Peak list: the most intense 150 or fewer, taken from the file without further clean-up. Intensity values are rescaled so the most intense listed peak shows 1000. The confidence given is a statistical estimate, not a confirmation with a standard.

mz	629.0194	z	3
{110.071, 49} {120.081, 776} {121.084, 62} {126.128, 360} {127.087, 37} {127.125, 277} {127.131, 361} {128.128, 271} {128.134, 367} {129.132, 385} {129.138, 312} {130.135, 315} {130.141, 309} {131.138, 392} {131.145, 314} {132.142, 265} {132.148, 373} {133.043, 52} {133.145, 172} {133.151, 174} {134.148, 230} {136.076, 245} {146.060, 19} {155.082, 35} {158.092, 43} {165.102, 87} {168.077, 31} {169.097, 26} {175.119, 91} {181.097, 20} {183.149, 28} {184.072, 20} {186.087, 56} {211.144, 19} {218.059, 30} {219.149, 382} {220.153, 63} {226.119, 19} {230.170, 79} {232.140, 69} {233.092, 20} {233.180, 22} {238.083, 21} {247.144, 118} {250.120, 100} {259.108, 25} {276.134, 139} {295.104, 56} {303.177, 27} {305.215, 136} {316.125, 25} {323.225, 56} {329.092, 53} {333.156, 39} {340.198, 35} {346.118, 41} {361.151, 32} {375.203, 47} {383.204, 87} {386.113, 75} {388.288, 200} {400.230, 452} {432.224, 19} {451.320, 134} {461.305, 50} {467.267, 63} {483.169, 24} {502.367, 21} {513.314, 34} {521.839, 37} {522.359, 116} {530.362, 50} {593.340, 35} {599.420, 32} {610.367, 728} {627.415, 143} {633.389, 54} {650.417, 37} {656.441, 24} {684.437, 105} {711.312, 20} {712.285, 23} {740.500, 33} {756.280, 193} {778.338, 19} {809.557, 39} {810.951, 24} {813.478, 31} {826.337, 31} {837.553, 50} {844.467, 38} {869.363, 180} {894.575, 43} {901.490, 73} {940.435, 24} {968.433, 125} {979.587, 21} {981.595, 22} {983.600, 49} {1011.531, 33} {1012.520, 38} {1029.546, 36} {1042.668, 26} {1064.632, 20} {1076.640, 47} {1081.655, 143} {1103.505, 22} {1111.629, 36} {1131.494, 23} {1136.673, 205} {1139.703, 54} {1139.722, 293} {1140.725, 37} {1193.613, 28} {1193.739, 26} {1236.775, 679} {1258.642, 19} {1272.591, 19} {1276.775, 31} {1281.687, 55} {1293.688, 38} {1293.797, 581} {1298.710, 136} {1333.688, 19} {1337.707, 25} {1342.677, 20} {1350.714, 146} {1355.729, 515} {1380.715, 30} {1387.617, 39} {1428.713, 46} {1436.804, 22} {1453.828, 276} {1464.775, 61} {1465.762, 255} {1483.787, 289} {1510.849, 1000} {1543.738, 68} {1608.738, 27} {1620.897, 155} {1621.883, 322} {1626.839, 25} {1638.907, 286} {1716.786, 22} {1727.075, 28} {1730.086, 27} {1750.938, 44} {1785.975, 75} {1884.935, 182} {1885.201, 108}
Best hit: VFQGC(+57.02)GPPK(+304.21)PLPAGR
Estimated confidence: 0.99
Modifications: carbamidomethylation on C5 and a TMTpro tag on K9; Calculated monoisotopic mass: 1884.0365 Da; Precursor mass error: -0.0 ppm; Backbone bonds with an ion: 14 of 14; Organism: Rattus norvegicus
Fragment matches: 1510.849 = y12; 120.081 = immonium F; 610.367 = y6; 1236.775 = y9; 1293.797 = y10; 400.230 = y4; 131.138 = reporter; 129.132 = reporter; 219.149 = a2; 132.148 = reporter; 128.134 = reporter; 127.131 = reporter; 126.128 = reporter; 1621.883 = y13-NH3; 130.135 = reporter; 131.145 = reporter; 129.138 = reporter; 130.141 = reporter; 1139.722 = y8; 1638.907 = y13; 127.125 = reporter; 1453.828 = y11; 128.128 = reporter; 132.142 = reporter; 134.148 = reporter; 133.151 = reporter; 133.145 = reporter; 627.415 = int(PPK(+304.21)); 276.134 = int(FQ); 305.215 = cleaved tag; 247.144 = b2; 684.437 = int(GPPK(+304.21)); 175.119 = y1; 383.204 = y4-NH3; 1785.975 = y14; 232.140 = y2; 220.153 = a2 M+1; 121.084 = immonium F M+1; 186.087 = int(QG); 133.043 = immonium C(cam); 837.553 = int(PPK(+304.21)PL); 530.362 = int(PK(+304.21)); 375.203 = b3; 158.092 = y1-NH3; 346.118 = int(QGC(+57.02)); 333.156 = int(FQG); 521.839 = y7^2; 1140.725 = y8 M+1; 127.087 = int(GP-CO); 155.082 = int(GP); 593.340 = y6-NH3; 513.314 = y5; 740.500 = int(PK(+304.21)PL); 1276.775 = y10-NH3; 218.059 = int(GC(+57.02)); 183.149 = int(PL-CO); 303.177 = y3; 169.097 = int(PA); 1042.668 = y7; 1436.804 = y11-NH3; 502.367 = int(PK(+304.21)-CO); 432.224 = b4; 211.144 = int(PL); 226.119 = int(PAG)

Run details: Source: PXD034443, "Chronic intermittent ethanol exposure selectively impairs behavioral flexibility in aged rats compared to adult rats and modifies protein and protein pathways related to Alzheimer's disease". The sample material stems from Rattus norvegicus. Experimental condition: material: hippocampus; time: young adult (8 weeks old at start); tmt mix: ethanol gavage and water gavage rats; fraction: 8. Protease for the digest: trypsin. Instrument used: Q Exactive HF.